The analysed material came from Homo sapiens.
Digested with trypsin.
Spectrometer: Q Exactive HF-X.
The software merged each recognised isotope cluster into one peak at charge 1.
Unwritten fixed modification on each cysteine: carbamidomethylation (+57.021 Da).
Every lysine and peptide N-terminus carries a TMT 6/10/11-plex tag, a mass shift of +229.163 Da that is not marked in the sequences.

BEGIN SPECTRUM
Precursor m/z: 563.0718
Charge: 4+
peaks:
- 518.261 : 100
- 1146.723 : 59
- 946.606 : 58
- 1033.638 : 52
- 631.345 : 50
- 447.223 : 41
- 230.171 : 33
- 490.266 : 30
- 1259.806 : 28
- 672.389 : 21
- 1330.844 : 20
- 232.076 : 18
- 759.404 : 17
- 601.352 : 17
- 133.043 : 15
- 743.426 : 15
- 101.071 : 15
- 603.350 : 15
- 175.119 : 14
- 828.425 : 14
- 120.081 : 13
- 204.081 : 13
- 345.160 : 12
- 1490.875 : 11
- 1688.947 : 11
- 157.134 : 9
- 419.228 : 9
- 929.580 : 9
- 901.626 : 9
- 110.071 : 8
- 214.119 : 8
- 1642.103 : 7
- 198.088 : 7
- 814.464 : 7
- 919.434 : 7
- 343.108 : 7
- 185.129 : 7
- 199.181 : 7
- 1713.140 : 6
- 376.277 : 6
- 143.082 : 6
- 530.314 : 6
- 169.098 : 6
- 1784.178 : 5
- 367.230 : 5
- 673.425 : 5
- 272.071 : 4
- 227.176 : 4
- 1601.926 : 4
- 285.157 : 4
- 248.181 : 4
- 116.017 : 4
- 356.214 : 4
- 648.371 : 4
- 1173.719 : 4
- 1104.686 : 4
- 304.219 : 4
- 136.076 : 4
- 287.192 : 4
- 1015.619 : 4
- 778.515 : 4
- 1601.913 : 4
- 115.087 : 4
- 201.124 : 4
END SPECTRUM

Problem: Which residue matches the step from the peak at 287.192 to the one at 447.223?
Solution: The separation is 160.031, consistent with cysteine (C) with carbamidomethylation at residue mass 160.031.

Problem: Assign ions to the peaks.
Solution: 101.071: imm(Q); 120.081: imm(F); 133.043: imm(C(cam)); 157.134: internal-AL-CO; 169.098: internal-PA; 175.119: y1; 185.129: internal-AL; 199.181: internal-IL-CO; 201.124: internal-LS; 204.081: internal-CA-CO; 227.176: internal-IL; 230.171: tag ion; 232.076: internal-CA; 287.192: b1; 345.160: internal-CAL; 419.228: a2; 447.223: b2; 490.266: a3; 518.261: b3; 603.350: a4; 631.345: b4; 673.425: internal-PAFK; 759.404: b5; 778.515: y4; 919.434: b6; 929.580: y6-NH3; 946.606: y6; 1015.619: y7-H2O; 1033.638: y7; 1146.723: y8; 1259.806: y9; 1330.844: y10; 1490.875: y11; 1601.913: y12-NH3

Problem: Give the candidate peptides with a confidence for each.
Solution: GCALQCAILSPAFKVR - very strong

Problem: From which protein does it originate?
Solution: Heat shock 70 kDa protein 4L (HSPA4L, O95757), residues 375 to 390 (not unique: other genes encoding it, 2).

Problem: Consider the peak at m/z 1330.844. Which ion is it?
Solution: The identity of the m/z 1330.844 peak is y10: the last 10 residues (AILSPAFKVR), charge 1+.

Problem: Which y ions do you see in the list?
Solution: y1, y4, y6, y7, y8, y9, y10 and y11.